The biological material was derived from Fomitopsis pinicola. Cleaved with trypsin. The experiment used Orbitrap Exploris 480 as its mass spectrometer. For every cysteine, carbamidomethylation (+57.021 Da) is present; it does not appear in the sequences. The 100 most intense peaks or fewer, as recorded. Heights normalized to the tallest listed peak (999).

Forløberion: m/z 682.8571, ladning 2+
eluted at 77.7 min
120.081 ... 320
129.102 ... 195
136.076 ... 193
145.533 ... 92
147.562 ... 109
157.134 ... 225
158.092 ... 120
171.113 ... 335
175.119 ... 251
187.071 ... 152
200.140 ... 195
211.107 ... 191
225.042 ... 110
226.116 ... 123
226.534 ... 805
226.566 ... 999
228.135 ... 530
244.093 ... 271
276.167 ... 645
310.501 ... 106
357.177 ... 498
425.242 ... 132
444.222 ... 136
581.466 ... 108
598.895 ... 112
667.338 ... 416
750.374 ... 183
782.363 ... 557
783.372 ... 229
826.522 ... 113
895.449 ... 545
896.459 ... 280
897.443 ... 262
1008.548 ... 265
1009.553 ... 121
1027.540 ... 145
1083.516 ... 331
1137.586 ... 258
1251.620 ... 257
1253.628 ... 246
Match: INELLDYIDTR
Match confidence: 99%
Precursor mass error: +1.0 ppm | Backbone bonds with an ion: 8 of 10 | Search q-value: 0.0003 | Protein match: Structural maintenance of chromosomes protein (FOMPIDRAFT_1037945, S8DX93) | Protein positions: 190-200 | Measured neutral mass: 1363.700 Da
Assigned peaks: 175.12 y(1), 276.17 y(2), 667.34 y(5), 782.36 y(6), 895.45 y(7), 1008.55 y(8), 1137.59 y(9), 1251.62 y(10), 228.14 b(2), 357.18 b(3), 158.09 y(1)-NH3, 211.11 b(2)-NH3, 200.14 a(2), 244.09 int(NE), 136.08 immonium Y, 783.37 y(6) M+1, 896.46 y(7) M+1, 1009.55 y(8) M+1